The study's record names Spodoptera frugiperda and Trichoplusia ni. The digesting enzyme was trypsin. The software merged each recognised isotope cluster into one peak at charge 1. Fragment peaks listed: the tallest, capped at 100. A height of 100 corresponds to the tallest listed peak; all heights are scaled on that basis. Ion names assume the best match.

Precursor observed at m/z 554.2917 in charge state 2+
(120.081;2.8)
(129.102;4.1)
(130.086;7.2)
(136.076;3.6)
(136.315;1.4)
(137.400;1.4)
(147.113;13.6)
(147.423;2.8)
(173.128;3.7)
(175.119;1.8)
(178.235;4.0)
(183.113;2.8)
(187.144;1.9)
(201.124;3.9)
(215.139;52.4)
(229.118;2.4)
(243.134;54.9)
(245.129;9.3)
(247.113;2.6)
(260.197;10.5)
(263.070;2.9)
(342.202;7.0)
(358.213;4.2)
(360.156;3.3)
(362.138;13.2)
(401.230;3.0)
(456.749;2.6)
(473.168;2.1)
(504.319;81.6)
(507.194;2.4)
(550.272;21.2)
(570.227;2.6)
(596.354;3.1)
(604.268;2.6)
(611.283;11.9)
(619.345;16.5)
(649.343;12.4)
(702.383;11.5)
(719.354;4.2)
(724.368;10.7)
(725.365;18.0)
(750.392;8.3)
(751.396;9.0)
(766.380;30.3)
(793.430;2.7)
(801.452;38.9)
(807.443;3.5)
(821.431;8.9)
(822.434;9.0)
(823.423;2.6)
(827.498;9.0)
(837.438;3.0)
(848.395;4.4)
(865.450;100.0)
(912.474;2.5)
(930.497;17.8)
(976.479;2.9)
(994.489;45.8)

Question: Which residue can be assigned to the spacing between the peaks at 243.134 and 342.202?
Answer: Gap of 99.068 observed, consistent with residue mass 99.068 for valine (V).

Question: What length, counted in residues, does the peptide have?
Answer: Residue count: 9.

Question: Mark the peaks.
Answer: y1 at 147.113, y2 at 260.197, y4 at 504.319, y5 at 619.345, y6 at 766.380, y7 at 865.450, y8 at 994.489, b2 at 243.134, b3 at 342.202, b5 at 604.268, b7 at 848.395, y1-H2O at 129.102, y1-NH3 at 130.086, y6-CH4SO at 702.383, y7-CH4SO at 801.452, y8-CH4SO at 930.497, y8-H2O at 976.479, a2 at 215.139, internal EV-CO at 201.124, internal EV at 229.118, internal PF at 245.129, internal VM(ox) at 247.113, internal M(ox)D at 263.070, internal PFI at 358.213, internal DPF at 360.156, internal VM(ox)D at 362.138, internal M(ox)DPF at 507.194, Imm-F at 120.081

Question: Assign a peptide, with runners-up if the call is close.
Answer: IEVM(ox)DPFIK (very strong)

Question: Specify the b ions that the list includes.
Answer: b2, b3, b5 and b7.

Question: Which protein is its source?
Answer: RNA helicase (LOC118278705, A0A9R0ESP0, Spodoptera frugiperda), residues 6 to 14 (not unique: other genes encoding it, 1).

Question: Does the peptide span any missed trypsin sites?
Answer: No missed sites.